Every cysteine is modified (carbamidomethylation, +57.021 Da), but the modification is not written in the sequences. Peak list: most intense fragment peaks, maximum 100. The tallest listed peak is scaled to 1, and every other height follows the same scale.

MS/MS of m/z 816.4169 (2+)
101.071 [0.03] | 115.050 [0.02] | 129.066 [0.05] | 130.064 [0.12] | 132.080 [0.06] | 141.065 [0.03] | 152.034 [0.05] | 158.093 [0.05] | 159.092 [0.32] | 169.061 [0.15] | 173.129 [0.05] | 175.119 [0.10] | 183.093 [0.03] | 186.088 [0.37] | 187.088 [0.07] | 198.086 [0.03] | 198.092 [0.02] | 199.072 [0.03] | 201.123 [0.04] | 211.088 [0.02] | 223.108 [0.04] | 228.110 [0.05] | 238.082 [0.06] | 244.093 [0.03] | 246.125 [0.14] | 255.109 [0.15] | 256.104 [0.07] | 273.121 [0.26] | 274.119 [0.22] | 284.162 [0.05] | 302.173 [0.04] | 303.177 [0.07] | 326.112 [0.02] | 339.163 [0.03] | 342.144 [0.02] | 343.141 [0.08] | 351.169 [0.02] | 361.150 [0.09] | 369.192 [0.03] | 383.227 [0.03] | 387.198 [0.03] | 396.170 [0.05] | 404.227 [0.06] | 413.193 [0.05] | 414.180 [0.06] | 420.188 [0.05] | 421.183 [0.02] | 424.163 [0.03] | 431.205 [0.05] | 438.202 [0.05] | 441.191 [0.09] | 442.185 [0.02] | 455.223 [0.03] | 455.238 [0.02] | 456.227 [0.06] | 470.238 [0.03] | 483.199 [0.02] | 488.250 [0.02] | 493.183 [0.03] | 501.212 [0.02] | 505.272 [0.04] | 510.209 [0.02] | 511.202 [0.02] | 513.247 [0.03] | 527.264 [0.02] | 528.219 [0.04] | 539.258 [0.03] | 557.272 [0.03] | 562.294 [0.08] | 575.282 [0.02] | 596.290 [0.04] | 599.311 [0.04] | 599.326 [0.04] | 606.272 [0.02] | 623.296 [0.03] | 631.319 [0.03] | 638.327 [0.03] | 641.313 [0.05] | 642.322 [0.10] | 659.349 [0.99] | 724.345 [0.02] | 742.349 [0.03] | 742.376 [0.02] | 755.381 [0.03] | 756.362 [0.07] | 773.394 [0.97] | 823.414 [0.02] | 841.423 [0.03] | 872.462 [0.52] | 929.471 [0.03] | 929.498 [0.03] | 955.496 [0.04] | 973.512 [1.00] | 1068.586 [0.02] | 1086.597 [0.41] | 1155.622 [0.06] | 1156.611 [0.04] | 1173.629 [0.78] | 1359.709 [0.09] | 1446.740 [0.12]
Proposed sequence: GQSWSLTVNPGTTGAR
Posterior probability: 0.99
Modifications: none | Chemical formula: C69H110N22O24 | Monoisotopic mass: 1630.8063 Da | Error: +7.9 ppm | Bond coverage: 12 of 15 | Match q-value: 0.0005 | Precursor neutral mass: 1630.819 Da | Residues whose order the peaks leave open: G1-Q2, L6-T7, G14-A15
Marked peaks: immonium Q at 101.071; internal GA at 129.066; a2 at 158.093; immonium W at 159.092; b2-NH3 at 169.061; internal SL-CO at 173.129; y1 at 175.119; b2 at 186.088; b2 M+1 at 187.088; internal SL at 201.123; internal SW-CO at 246.125; b3-H2O at 255.109; internal SW-H2O at 256.104; b3 at 273.121; internal SW at 274.119; internal SLT-H2O at 284.162; internal SLT at 302.173; y3 at 303.177; internal SWS-H2O at 343.141; internal SWS at 361.150; y8^2 at 387.198; y4 at 404.227; b4-H2O at 441.191; y5-NH3 at 488.250; y5 at 505.272; b5-H2O at 528.219; y6 at 562.294; b6-H2O at 641.313; y7-NH3 at 642.322; y7 at 659.349; b7-H2O at 742.349; y8-H2O at 755.381; y8-NH3 at 756.362; y8 at 773.394; b8-H2O at 841.423; y9 at 872.462; y11-H2O at 1068.586; y11 at 1086.597; y12-H2O at 1155.622; y12-NH3 at 1156.611; y12 at 1173.629; y13 at 1359.709; y14 at 1446.740

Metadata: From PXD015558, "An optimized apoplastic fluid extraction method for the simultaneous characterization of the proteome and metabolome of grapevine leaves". Taxonomy: Vitis vinifera. Recorded for this sample: material: leaf apoplastic fluid; extract: apoplastic proteins, methanol/ammonium acetate precipitated, in-gel trypsin digest. Peptides were generated by digestion with trypsin. MS instrument: TripleTOF 6600.